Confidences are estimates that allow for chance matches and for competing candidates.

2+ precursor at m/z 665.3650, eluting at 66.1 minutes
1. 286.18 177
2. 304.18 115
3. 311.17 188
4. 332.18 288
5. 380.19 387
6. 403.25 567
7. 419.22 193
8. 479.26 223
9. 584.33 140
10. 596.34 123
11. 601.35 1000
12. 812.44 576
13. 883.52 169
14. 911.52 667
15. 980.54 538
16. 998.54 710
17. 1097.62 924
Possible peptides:
1) FRVPTPNVSVVD (99%)
Modifications: none | Molecular formula: C60H96N16O18 | Theoretical neutral mass: 1328.7089 Da | Explained intensity: 90% | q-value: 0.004 | Observed mass: 1328.715 Da | Order taken from the database: F1-R2, P4-T5, P6-N7, V11-D12
Annotated peaks:
332.18 y3
419.22 y4
304.18 b2
403.25 b3
601.35 b5
812.44 b7
911.52 b8
998.54 b9
1097.62 b10
584.33 b5-NH3
980.54 b9-H2O
883.52 a8
286.18 VSV internal
311.17 PNV internal

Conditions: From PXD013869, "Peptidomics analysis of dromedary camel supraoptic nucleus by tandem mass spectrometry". The sample was sourced from Camelus dromedarius. The sample: run type: fraction series; material: supraoptic nucleus; setting: winter; extract: aqueous 2,5-dihydroxybenzoic acid extract, C18 HPLC fraction. Peptides analyzed as is, no protease digest. The instrument used was impact HD.